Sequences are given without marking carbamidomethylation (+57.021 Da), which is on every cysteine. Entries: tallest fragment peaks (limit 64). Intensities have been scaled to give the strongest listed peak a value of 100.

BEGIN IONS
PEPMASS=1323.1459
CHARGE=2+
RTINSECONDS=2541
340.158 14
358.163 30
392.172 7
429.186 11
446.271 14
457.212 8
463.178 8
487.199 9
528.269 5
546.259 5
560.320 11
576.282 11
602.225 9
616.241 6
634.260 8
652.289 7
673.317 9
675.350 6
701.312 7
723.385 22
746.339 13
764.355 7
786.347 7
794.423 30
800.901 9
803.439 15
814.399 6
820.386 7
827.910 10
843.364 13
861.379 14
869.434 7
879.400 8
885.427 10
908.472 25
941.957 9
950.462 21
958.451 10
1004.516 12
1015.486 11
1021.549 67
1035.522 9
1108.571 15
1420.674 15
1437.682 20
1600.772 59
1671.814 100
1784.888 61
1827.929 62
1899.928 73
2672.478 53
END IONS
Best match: FAKVNYANISTNNYALDEVEEVAA
How sure: fairly confident, 90%
Chemical formula: C117H177N29O41 | Precursor error: +4.4 ppm | Backbone bonds with an ion: 11 of 23 | Precursor neutral mass: 2644.277 Da | Order taken from the database: F1-V4, T11-Y14, E18-A24
Peak labels: 861.379: y8, 446.271: b4, 560.320: b5, 723.385: b6, 794.423: b7, 908.472: b8, 1021.549: b9, 1108.571: b10, 1600.772: b14, 800.901: b14++, 1671.814: b15, 1784.888: b16, 1899.928: b17, 950.462: b17++, 843.364: y8-H2O, 1004.516: b9-NH3, 1420.674: b13-NH3, 827.910: b15-NH3++, 941.957: b17-NH3++, 358.163: int. LDE

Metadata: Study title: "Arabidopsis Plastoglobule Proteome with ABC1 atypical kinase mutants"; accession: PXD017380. organism=Arabidopsis thaliana. Experimental condition: strain: Col-0; time: 2.5 weeks growth; medium: soil, 16 hour photoperiod. Cleaved with trypsin. These spectra were measured on Q Exactive.